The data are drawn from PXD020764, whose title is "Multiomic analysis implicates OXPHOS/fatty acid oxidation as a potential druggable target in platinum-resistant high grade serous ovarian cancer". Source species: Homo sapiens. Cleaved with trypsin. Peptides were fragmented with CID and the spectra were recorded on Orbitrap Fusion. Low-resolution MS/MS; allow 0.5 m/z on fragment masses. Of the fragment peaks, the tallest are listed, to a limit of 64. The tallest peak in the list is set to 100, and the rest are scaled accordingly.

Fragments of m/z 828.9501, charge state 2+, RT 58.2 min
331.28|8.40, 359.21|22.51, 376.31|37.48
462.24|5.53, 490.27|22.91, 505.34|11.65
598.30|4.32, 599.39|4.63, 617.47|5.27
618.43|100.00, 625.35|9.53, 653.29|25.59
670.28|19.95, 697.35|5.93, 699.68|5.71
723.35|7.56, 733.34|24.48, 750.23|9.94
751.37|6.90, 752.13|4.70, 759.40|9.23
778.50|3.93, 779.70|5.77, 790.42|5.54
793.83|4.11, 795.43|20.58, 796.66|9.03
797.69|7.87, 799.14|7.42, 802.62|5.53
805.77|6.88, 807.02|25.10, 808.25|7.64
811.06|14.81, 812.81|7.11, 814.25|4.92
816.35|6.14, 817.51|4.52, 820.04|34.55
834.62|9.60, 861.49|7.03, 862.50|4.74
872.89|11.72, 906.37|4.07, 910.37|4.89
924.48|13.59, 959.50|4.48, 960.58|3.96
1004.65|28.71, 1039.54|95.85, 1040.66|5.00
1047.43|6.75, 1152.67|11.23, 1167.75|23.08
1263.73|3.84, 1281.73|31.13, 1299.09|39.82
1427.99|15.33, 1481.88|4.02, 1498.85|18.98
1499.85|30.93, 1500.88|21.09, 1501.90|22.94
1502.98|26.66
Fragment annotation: y1 +K[TMT6plex] (376.31), y2 +E (505.34), y3 +L (618.43), y4 +D (733.34), y5 +T (834.62), y6 +K[Acetyl] (1004.65), y7 +Y (1167.75), b1 +[TMT6plex]-E (359.21), b2 +M (490.27), b3 +Y (653.29), b5 +K[Acetyl]T (924.48), b6 +D (1039.54), b7 +L (1152.67), b8 +E (1281.73), b8-H2O (1263.73), a1 (331.28), a2 (462.24), a3 (625.35), a4 (795.43), prec-H2O(2+) (820.04), b6 iso1 (1040.66)
Putative IDs:
#1 [TMT6plex]-EMYK[Acetyl]TDLEK[TMT6plex] (prob. 0.99)
Chemical formula: C68[13C]8H123N13[15N]2O23S
Calculated mass: 1655.8846 Da
Explained intensity: 55%
Bonds covered: 8 of 8
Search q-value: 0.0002
Stretches of unproven order: none